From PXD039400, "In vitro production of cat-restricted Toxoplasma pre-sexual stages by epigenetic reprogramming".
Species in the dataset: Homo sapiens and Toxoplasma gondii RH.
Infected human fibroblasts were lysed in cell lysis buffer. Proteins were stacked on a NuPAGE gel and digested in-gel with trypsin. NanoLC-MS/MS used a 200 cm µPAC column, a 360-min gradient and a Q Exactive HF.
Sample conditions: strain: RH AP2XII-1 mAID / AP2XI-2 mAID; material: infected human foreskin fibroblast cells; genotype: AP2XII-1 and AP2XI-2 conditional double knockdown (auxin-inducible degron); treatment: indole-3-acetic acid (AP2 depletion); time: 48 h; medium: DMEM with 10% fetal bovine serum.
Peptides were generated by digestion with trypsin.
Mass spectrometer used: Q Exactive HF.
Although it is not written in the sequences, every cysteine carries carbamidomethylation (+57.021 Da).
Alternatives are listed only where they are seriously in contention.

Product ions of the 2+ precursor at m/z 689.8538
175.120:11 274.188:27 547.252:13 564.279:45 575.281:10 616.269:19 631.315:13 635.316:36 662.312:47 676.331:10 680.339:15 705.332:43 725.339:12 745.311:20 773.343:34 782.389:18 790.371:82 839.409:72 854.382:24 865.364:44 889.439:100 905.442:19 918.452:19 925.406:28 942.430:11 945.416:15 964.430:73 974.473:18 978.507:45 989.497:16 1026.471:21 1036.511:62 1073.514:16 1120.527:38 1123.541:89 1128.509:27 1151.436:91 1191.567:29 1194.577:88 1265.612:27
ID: IAASFVQSADDVR
Certainty: very high
PTMs: none
Elemental formula: C59H95N17O21
Mass error: +3.0 ppm
Explained intensity: 40%
Backbone bonds with an ion: 10 of 12
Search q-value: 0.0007
Protein's organism: Toxoplasma gondii
Measured neutral mass: 1377.693 Da
Cleavage: one end was not made by the enzyme
Residues whose order the peaks leave open: A9-D11
Marked peaks: y1 +R at 175.120, y2 +V at 274.188, y5 +ADD at 575.281, y6 +S at 662.312, y7 +Q at 790.371, y8 +V at 889.439, y9 +F at 1036.511, y10 +S at 1123.541, y11 +A at 1194.577, y12 +A at 1265.612, y7-17 at 773.343